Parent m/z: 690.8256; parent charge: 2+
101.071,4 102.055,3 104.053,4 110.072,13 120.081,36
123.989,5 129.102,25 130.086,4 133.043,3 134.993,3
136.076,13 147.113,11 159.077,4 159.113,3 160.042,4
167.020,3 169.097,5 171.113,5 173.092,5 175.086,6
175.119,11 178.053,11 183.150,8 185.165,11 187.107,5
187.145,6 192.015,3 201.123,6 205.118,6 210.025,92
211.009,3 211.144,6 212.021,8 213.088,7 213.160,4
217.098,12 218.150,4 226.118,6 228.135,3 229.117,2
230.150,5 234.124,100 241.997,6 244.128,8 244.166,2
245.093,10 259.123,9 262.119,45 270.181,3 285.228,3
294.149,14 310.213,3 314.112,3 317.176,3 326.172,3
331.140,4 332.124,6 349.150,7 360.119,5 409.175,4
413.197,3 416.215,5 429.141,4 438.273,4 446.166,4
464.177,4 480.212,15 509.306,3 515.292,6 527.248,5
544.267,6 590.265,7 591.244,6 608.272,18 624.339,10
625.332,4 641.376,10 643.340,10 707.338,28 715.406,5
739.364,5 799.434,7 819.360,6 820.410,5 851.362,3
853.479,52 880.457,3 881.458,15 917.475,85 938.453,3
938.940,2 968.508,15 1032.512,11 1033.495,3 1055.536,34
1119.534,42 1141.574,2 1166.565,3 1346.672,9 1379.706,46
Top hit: NFSDPIVQADM(+15.99)K
Confidence in the match: 0.99
Modifications: oxidation on M11
Elemental formula: C59H93N15O21S
Precursor mass error: -1.8 ppm
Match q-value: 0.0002
From protein: High molecular weight heat shock protein (ACA1_387860, L8GG56)
Location: 77-88
Taxon: Acanthamoeba castellanii
Peak assignments:
  234.124 a2
  917.475 y8
  853.479 y8-CH4SO
  262.119 b2
  1119.534 y10
  120.081 imm. F
  1055.536 y10-CH4SO
  707.338 y6
  129.102 y1-H2O
  608.272 y5
  480.212 y4
  968.508 y9-CH4SO
  294.149 y2
  185.165 IV-CO internal
  147.113 y1
  1032.512 y9
  624.339 PIVQAD internal
  643.340 y6-CH4SO
  245.093 b2-NH3
  183.150 PI-CO internal
  213.088 DP internal
  349.150 b3
  590.265 y5-H2O
  591.244 y5-NH3
  211.144 PI internal
  332.124 b3-NH3
  416.215 y4-CH4SO
  230.150 y2-CH4SO
  331.140 b3-H2O
  130.086 y1-NH3
  409.175 y3
  446.166 b4-H2O
  464.177 b4
  101.071 imm. Q
  213.160 IV internal
  438.273 PIVQ internal
  104.053 imm. M
  326.172 DPI internal
  509.306 PIVQA internal
  310.213 PIV internal
  228.135 VQ internal

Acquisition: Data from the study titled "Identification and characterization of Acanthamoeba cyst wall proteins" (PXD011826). This sample is of Acanthamoeba castellanii str. Neff origin. Sample conditions: strain: Neff; material: purified mature cyst walls. The proteins were cleaved with trypsin.